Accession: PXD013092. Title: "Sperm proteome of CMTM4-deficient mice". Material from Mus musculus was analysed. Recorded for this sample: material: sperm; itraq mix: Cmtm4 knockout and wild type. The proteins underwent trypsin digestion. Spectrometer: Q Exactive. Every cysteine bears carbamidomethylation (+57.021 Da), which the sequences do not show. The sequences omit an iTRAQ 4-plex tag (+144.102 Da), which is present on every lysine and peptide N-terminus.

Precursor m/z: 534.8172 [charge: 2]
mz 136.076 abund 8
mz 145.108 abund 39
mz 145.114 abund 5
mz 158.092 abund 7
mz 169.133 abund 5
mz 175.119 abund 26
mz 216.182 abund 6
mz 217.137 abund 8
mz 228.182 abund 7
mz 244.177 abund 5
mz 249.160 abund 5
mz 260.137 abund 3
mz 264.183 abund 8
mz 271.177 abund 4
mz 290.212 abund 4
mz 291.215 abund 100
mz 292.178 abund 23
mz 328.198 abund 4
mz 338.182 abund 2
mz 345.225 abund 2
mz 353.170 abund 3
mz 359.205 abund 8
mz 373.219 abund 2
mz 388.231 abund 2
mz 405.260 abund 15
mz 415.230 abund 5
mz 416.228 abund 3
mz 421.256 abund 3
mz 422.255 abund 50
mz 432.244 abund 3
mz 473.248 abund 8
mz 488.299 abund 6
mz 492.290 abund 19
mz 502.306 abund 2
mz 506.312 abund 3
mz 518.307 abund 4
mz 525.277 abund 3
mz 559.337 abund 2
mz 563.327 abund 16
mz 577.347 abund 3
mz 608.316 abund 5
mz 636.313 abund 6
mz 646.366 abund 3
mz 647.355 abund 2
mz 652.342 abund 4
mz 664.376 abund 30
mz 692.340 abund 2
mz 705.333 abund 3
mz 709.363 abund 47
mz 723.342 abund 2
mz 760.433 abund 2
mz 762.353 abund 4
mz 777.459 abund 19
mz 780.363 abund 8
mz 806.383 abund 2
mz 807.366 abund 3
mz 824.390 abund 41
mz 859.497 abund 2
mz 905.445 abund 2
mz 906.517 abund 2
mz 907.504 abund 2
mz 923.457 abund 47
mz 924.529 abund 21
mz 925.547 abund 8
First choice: FITASNK
Chance of being right: 0.99
Also possible: n/a
Mods: only the fixed ones
Calculated monoisotopic mass: 1067.6219 Da
Intensity explained: 42%
Precursor neutral mass: 1067.620 Da
Residues the ladder does not order: none
Fragment ions:
mz 136.076 abund 8 [unknown]
mz 145.108 abund 39 [whole tag]
mz 145.114 abund 5 [unknown]
mz 158.092 abund 7 [unknown]
mz 169.133 abund 5 [unknown]
mz 175.119 abund 26 [unknown]
mz 216.182 abund 6 [unknown]
mz 217.137 abund 8 [unknown]
mz 228.182 abund 7 [unknown]
mz 244.177 abund 5 [unknown]
mz 249.160 abund 5 [unknown]
mz 260.137 abund 3 [unknown]
mz 264.183 abund 8 [a1]
mz 271.177 abund 4 [unknown]
mz 290.212 abund 4 [unknown]
mz 291.215 abund 100 [y1]
mz 292.178 abund 23 [b1]
mz 328.198 abund 4 [unknown]
mz 338.182 abund 2 [unknown]
mz 345.225 abund 2 [unknown]
mz 353.170 abund 3 [unknown]
mz 359.205 abund 8 [unknown]
mz 373.219 abund 2 [unknown]
mz 388.231 abund 2 [y2-NH3]
mz 405.260 abund 15 [b2]
mz 415.230 abund 5 [unknown]
mz 416.228 abund 3 [unknown]
mz 421.256 abund 3 [unknown]
mz 422.255 abund 50 [unknown]
mz 432.244 abund 3 [unknown]
mz 473.248 abund 8 [unknown]
mz 488.299 abund 6 [b3-H2O]
mz 492.290 abund 19 [y3]
mz 502.306 abund 2 [unknown]
mz 506.312 abund 3 [b3]
mz 518.307 abund 4 [unknown]
mz 525.277 abund 3 [unknown]
mz 559.337 abund 2 [b4-H2O]
mz 563.327 abund 16 [y4]
mz 577.347 abund 3 [b4]
mz 608.316 abund 5 [unknown]
mz 636.313 abund 6 [unknown]
mz 646.366 abund 3 [b5-H2O]
mz 647.355 abund 2 [y5-NH3]
mz 652.342 abund 4 [unknown]
mz 664.376 abund 30 [b5]
mz 692.340 abund 2 [unknown]
mz 705.333 abund 3 [unknown]
mz 709.363 abund 47 [unknown]
mz 723.342 abund 2 [unknown]
mz 760.433 abund 2 [y6-NH3]
mz 762.353 abund 4 [unknown]
mz 777.459 abund 19 [y6]
mz 780.363 abund 8 [unknown]
mz 806.383 abund 2 [unknown]
mz 807.366 abund 3 [unknown]
mz 824.390 abund 41 [unknown]
mz 859.497 abund 2 [unknown]
mz 905.445 abund 2 [unknown]
mz 906.517 abund 2 [unknown]
mz 907.504 abund 2 [unknown]
mz 923.457 abund 47 [unknown]
mz 924.529 abund 21 [unknown]
mz 925.547 abund 8 [unknown]